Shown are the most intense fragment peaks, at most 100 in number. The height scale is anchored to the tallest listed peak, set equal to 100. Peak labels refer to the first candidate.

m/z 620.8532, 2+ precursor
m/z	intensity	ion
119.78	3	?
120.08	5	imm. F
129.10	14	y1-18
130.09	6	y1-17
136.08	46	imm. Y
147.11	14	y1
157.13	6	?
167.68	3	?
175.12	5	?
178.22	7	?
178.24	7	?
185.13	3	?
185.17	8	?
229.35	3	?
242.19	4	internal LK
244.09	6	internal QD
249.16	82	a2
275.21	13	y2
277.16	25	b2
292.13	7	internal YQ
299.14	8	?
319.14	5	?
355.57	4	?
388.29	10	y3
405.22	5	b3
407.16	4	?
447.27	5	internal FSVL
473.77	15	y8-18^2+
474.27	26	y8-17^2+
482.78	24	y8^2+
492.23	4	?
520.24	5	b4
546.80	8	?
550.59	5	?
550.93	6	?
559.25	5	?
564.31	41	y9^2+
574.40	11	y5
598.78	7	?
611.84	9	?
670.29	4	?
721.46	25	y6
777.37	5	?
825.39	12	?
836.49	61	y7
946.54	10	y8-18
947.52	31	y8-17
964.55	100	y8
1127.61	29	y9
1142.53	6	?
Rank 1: LYQDFSVLKK
Posterior probability: 0.99
Modified residues: none
Calculated mass: 1239.6863 Da
Precursor error: +4.4 ppm
Matched intensity: 82%
Cleavages seen: 8 of 9
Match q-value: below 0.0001
Order taken from the database: S6-V7

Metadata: For digestion, trypsin was used. The measurements used Orbitrap Fusion Lumos as the mass spectrometer and HCD for fragmentation.